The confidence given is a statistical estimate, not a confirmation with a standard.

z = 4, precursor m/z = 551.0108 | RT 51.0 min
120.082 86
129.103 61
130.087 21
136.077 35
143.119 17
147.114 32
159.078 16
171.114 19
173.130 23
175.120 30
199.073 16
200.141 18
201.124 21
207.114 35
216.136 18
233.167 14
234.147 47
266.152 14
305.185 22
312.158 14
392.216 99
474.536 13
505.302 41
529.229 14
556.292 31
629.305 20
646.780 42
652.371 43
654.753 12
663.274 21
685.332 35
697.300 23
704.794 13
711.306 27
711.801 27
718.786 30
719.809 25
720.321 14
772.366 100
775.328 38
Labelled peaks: y1 +K at 147.114, y2 +S at 234.147, y3 +A at 305.185, y4 +S at 392.216, y5 +I at 505.302, y6 +F at 652.371, b2 +LG at 171.114, b5 +EDN at 529.229, y1-H2O at 129.103, y1-NH3 at 130.087, y2-H2O at 216.136, a2 at 143.119, immonium F at 120.082
Peptide call: LGEDNINVVEGNEQFISASK + a potassium ion in place of a proton (+37.956 Da) (site open)
Confidence: low, 40%
Observed mass: 2200.014 Da

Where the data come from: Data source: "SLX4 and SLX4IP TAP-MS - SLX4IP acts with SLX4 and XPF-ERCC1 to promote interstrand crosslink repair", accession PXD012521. This one is from Homo sapiens. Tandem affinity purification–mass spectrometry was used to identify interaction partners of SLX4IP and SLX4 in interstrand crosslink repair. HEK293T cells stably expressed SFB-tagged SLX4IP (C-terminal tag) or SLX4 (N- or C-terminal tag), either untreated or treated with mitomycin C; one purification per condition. The sample: strain: HEK293T; material: cells; treatment: untreated; extract: tandem affinity purification (streptavidin and S-protein beads). The proteins had been digested by trypsin. Tandem mass spectra were obtained on Q Exactive by means of HCD fragmentation.